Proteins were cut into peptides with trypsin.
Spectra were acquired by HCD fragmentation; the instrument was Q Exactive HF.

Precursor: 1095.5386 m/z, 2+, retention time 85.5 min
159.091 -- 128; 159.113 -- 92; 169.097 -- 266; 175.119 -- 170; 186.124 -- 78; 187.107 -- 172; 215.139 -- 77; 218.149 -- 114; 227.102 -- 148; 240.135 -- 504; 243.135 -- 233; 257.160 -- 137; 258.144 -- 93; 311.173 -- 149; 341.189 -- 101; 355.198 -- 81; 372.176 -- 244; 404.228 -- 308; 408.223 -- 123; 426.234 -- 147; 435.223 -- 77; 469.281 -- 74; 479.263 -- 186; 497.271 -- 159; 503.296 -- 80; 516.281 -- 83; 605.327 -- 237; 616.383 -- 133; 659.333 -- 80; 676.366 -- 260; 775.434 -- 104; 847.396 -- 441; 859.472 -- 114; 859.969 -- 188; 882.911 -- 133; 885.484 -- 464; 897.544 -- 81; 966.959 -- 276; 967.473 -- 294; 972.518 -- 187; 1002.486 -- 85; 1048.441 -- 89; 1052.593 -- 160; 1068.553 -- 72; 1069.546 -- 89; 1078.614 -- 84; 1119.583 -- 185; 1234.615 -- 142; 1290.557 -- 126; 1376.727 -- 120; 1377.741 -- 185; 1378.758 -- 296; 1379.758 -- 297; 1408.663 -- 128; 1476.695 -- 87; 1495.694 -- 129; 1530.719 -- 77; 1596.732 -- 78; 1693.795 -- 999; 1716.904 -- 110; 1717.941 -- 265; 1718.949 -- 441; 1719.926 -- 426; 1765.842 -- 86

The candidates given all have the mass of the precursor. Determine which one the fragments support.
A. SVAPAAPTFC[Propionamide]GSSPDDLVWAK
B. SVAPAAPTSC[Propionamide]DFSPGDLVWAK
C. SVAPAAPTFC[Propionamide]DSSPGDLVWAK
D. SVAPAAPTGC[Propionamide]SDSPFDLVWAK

Answer: B
The b and y ion matches total 16 for A, 21 for B, 18 for C and 16 for D.

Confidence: 0.90
Peak labels: 218.149 is y2 +AK, 404.228 is y3 +W, 503.296 is y4 +V, 616.383 is y5 +L, 885.484 is y8 +PGD, 972.518 is y9 +S, 1119.583 is y10 +F, 1234.615 is y11 +D, 1408.663 is y12 +C[Propionamide], 1495.694 is y13 +S, 1596.732 is y14 +T, 1693.795 is y15 +P, 847.396 is y15^2+, 882.911 is y16^2+ +A, 966.959 is y18^2+ +PA, 1002.486 is y19^2+ +A, 187.107 is b2 +SV, 258.144 is b3 +A, 355.198 is b4 +P, 426.234 is b5 +A, 497.271 is b6 +A, 169.097 is b2-H2O, 240.135 is b3-H2O, 408.223 is b5-H2O, 479.263 is b6-H2O, 159.113 is a2, 311.173 is int(APAA), 159.091 is immonium W